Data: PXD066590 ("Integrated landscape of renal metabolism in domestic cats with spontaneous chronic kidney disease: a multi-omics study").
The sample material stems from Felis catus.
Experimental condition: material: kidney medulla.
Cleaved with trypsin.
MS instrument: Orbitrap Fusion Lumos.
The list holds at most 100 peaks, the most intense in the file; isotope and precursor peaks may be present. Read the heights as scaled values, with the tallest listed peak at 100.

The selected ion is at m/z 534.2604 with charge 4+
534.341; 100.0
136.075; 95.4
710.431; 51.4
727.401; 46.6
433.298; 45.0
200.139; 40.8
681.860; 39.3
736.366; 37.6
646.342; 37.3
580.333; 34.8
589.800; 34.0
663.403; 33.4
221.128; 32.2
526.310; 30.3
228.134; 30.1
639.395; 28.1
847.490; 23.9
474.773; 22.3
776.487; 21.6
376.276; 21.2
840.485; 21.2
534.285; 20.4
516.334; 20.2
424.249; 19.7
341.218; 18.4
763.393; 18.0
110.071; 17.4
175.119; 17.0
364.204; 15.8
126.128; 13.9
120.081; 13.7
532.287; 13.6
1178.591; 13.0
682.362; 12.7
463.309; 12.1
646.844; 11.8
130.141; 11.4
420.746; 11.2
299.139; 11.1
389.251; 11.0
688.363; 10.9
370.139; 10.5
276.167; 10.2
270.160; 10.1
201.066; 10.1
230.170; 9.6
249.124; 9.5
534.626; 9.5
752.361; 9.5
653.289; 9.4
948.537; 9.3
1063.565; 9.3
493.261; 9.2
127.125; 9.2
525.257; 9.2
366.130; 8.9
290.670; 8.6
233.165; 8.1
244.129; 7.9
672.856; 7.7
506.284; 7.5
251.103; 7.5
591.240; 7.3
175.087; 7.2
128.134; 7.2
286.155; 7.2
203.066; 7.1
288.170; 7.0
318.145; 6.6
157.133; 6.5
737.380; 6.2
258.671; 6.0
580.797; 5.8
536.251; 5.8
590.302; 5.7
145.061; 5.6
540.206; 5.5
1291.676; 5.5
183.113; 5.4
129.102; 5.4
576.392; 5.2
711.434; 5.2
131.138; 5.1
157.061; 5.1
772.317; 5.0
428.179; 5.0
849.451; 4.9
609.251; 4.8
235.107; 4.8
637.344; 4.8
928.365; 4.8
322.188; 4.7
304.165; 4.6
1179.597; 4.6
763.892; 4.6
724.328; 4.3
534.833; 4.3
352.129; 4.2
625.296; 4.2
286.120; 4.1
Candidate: SGVSDYYALDDTHALHITR (confident, 99%)
Formula: C93H140N26O32
Intensity explained: 44%
Cleavages seen: 15 of 18
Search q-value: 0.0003
Protein's organism: Felis catus
Neutral mass: 2133.012 Da
Peaks accounted for: immonium H (110.071) | tag reporter (126.128) | tag reporter (127.125) | tag reporter (128.134) | tag reporter (130.141) | tag reporter (131.138) | immonium Y (136.075) | b2 (145.061) | y1 (175.119) | int SD (203.066) | int YA (235.107) | b3 (244.129) | y2 (276.167) | int HAL (322.188) | int SDY (366.130) | y3 (389.251) | y7++ (424.249) | b5-H2O (428.179) | y8++ (474.773) | y4 (526.310) | y9++ (532.287) | y10-H2O++ (580.797) | y10++ (589.800) | y10++ isotope (590.302) | b6-H2O (591.240) | b6 (609.251) | y5 (639.395) | y11++ (646.342) | y11++ isotope (646.844) | y12-H2O++ (672.856) | y12++ (681.860) | y12++ isotope (682.362) | y6 (710.431) | y6 isotope (711.434) | y13++ (763.393) | y13++ isotope (763.892) | b7 (772.317) | y7 (847.490) | y8 (948.537) | y9 (1063.565) | y10 (1178.591) | y10 isotope (1179.597) | y11 (1291.676)